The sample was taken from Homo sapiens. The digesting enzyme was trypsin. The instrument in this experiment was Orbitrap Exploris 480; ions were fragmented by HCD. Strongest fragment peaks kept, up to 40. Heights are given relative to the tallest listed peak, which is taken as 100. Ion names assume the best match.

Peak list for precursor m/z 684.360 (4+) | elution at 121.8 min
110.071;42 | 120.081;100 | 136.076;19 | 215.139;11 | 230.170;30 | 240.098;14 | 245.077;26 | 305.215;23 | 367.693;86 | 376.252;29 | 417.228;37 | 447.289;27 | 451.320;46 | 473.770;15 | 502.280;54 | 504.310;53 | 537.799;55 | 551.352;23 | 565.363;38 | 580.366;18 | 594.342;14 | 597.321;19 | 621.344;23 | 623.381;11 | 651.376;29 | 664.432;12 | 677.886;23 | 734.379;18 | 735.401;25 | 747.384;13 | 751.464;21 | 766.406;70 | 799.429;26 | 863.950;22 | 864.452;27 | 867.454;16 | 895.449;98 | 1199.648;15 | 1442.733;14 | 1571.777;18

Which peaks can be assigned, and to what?
120.081: F immonium | 215.139: internal LT | 245.077: internal DE | 305.215: tag ion | 376.252: b1 | 447.289: b2 | 451.320: y1 | 504.310: b3 | 580.366: y2 | 621.344: y7 2+ | 623.381: a4 | 651.376: b4 | 677.886: y8 2+ | 735.401: y9 2+ | 766.406: b5 | 799.429: y10 2+ | 863.950: y11 2+ | 864.452: y11 2+ isotope | 867.454: a6 | 895.449: b6

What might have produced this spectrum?
[TMTpro]-AAGFDEIEQDLTQRFEEK[TMTpro] (0.99)

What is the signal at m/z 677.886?
m/z 677.886 is y8 2+: the last 8 residues (LTQRFEEK), charge 2+.

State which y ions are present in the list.
y1, y2, y7, y8, y9, y10 and y11.